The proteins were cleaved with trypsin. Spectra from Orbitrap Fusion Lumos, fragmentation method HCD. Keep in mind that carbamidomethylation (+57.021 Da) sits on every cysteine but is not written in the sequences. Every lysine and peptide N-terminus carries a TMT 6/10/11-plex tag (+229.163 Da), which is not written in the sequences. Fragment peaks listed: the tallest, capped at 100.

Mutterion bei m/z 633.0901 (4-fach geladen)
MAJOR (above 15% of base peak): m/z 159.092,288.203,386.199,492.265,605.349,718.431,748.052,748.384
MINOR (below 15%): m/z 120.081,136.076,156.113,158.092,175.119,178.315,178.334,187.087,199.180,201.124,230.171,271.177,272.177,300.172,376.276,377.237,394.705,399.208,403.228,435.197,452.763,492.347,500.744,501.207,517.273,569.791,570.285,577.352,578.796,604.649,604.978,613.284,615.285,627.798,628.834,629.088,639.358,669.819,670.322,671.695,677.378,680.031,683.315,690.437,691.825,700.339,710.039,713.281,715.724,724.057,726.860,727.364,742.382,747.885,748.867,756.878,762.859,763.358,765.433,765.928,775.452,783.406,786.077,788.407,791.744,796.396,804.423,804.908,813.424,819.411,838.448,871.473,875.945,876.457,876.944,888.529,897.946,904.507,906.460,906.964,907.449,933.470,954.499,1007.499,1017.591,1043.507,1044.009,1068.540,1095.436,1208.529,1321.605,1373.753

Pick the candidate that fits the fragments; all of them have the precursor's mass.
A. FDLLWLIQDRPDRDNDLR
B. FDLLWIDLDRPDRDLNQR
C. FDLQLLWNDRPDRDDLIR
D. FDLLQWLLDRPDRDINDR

A: FDLLWLIQDRPDRDNDLR. Count of matched b and y ions: 26 for A, 12 for B, 8 for C and 18 for D.

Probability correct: 99%
Interpreted peaks: 748.384: b16+++ 13C | 288.203: y2 | 748.052: b16+++ | 718.431: b4 | 159.092: Imm-W | 492.265: b2 | 605.349: b3 | 386.199: y9+++ | 904.507: b5 | 175.119: y1 | 804.908: y13-NH3++ | 230.171: cleaved tag | 691.825: y11-NH3++ | 897.946: y14-NH3++ | 871.473: b12++ | 1017.591: b6 | 394.705: y6++ | 517.273: y4 | 501.207: int. DRDN | 570.285: y9-NH3++ | 578.796: y9++ | 671.695: b14+++ | 120.081: Imm-F | 906.964: y14++ 13C | 813.424: y13++ | 690.437: a4 | 271.177: y2-NH3 | 500.744: y8++ | 1373.753: b9 | 756.878: y12++ | 627.798: y10-NH3++ | 747.885: y12-H2O++ | 272.177: int. LW-CO | 954.499: y15-NH3++ | 906.460: y14++ | 628.834: prec-NH3++++ | 765.928: b10++ 13C | 629.088: prec-NH3++++ 13C | 765.433: b10++ | 604.978: y14+++ 13C | 700.339: y11++ | 788.407: y6 | 377.237: b1 | 158.092: y1-NH3 | 300.172: int. LW | 680.031: y16+++ | 804.423: y13-H2O++ | 713.281: int. PDRDND | 577.352: a3 | 569.791: y9-H2O++ | 403.228: y3 | 604.649: y14+++ | 1068.540: y17-NH3++